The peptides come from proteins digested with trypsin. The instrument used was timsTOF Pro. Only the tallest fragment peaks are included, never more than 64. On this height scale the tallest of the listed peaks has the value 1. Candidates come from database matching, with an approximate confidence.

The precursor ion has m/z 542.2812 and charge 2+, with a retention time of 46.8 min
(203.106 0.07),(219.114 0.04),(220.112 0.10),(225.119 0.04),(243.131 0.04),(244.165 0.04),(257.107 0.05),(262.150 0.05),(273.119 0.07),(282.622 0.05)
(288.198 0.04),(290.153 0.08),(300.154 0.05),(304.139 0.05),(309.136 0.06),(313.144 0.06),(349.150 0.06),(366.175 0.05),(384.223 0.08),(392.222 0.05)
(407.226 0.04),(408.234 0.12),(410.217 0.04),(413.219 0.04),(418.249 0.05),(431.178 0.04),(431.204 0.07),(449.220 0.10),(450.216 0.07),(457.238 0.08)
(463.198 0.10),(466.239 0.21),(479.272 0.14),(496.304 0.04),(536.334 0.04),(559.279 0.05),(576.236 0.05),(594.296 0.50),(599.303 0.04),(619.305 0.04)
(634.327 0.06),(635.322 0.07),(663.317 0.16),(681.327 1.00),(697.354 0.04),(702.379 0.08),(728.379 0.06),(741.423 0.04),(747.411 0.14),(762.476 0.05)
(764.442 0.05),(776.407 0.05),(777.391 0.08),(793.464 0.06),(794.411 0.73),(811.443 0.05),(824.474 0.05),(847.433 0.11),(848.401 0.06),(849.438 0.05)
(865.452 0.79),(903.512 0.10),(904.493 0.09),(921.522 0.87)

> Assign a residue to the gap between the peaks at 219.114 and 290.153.
Between the peaks lies a gap of 71.039, matching alanine (A), for which the residue mass is 71.037.

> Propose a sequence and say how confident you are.
AFALSQGFSR, 99%

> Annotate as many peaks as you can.
262.150 y2
466.239 y4
594.296 y5
681.327 y6
794.411 y7
865.452 y8
219.114 b2
290.153 b3
449.220 y4-NH3
663.317 y6-H2O
776.407 y7-H2O
777.391 y7-NH3
847.433 y8-H2O
273.119 int(SQG)